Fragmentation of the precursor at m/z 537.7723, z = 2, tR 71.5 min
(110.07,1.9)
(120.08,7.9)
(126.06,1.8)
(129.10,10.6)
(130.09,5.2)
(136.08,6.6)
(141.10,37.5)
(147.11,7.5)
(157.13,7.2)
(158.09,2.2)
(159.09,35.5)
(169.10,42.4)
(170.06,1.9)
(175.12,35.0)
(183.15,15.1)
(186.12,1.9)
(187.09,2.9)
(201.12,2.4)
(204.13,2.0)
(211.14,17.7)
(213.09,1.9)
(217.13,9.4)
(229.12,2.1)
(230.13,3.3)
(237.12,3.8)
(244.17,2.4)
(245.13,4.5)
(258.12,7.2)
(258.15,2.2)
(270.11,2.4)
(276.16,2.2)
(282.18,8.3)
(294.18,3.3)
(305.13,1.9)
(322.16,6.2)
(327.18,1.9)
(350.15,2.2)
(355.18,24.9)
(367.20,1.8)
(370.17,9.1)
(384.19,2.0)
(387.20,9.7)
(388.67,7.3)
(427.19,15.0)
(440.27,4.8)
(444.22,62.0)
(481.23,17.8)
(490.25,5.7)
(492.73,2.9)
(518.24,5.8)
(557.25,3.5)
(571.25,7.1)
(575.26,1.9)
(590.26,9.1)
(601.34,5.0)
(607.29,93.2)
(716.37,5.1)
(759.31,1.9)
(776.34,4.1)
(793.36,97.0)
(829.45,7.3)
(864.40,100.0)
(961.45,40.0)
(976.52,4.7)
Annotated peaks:
175.12,y1
387.20,y3
444.22,y4
607.29,y5
793.36,y6
864.40,y7
961.45,y8
481.23,y8(2+)
211.14,b2
282.18,b3
158.09,y1-NH3
370.17,y3-NH3
427.19,y4-NH3
590.26,y5-NH3
776.34,y6-NH3
388.67,y6-NH3(2+)
183.15,a2
141.10,int(PA-CO)
169.10,int(PA)
213.09,int(PD)
230.13,int(AW-CO)
258.12,int(AW)
270.11,int(GPD)
322.16,int(WY-CO)
350.15,int(WY)
355.18,int(PAW)
518.24,int(PAWY)
575.26,int(PAWYG)
136.08,Y immonium
159.09,W immonium
Candidates:
#1 IPAWYGPDR: 99%
PTMs: none | Formula: C51H71N13O13 | Error: +0.6 ppm | Bond coverage: 7 of 8 | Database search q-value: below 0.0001 | Source protein: Valine--tRNA ligase (valS, Q8RHK3) | Species: Fusobacterium nucleatum | Order not fixed by the main ion series: P7-D8

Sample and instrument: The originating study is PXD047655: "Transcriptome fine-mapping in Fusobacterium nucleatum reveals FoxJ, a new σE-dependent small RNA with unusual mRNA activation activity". The biological material was derived from Fusobacterium nucleatum subsp. nucleatum ATCC 23726. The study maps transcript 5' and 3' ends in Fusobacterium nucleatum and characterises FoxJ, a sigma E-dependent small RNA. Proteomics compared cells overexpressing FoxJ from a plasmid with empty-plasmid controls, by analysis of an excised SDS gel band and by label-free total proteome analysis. Conditions of this sample: strain: ATCC 23726; material: cells; genome: NZ_CP028109.1. Digestion protease: trypsin. Note that the data were acquired on Orbitrap Fusion with HCD fragmentation.